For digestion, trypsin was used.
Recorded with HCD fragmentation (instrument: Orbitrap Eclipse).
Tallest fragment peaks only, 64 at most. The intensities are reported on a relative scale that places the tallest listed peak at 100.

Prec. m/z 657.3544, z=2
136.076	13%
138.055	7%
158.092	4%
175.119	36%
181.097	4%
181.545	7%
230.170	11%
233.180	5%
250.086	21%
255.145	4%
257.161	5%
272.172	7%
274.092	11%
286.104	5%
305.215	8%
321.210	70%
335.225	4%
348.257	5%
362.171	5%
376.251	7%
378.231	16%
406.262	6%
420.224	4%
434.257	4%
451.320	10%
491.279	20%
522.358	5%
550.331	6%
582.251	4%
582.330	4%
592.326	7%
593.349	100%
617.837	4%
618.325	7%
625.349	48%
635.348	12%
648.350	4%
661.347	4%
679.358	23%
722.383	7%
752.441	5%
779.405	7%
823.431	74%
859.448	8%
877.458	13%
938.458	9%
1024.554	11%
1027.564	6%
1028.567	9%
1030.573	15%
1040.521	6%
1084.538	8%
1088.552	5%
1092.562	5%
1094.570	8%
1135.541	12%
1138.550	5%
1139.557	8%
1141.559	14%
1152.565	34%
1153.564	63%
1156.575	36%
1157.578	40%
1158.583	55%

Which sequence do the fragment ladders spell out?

The precursor sits at m/z 657.3544 with charge 2+, so the neutral mass is 1312.694 Da.

Reading from the C-terminal end, the y series starts at water plus a proton (19.018):
y1 175.119: +156.101 = R
y(n) 635.348: +460.229 = a gap that this step does not resolve
y(n) 722.383: +87.035 = S
y(n) 823.431: +101.048 = T
y(n) 938.458: +115.027 = D
Subtracting the last y ion from MH+: 375.24 = A with the terminal +304.21

Starting from a proton (1.007), the b series reads from the N-terminus:
b1 376.251: +375.244 = A with the terminal +304.21
b2 491.279: +115.028 = D
b3 592.326: +101.047 = T
b4 679.358: +87.032 = S
b6 877.458: +198.100 = a gap that could be P + T
b7 1040.521: +163.063 = Y
Going from the last b ion to the whole peptide (MH+ minus water): 255.17 = a gap that could be R + V

Joining the ladders at b 1040.521 and y 175.119: 99.07 = V

Combined: [+304.2071]-ADTS(198.100 Da)YVR. These steps give only the mass of each gap.

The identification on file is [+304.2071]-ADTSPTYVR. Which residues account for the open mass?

198.100 = PT (calculated 198.100)
The peptide's calculated mass is 1312.695 Da.

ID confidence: near certain
Peak annotations:
immonium Y: 136.08
y1-NH3: 158.09
y1: 175.12
y2-NH3: 257.16
intact tag: 305.22
a1: 348.26
internal-PTY: 362.17
b1: 376.25
y3-NH3: 420.22
b2: 491.28
b3: 592.33
y5-NH3: 618.33
y5: 635.35
parent-H2O^2: 648.35
b4-H2O: 661.35
b4: 679.36
y6: 722.38
y7: 823.43
b6-H2O: 859.45
b6: 877.46
y8: 938.46
b7: 1040.52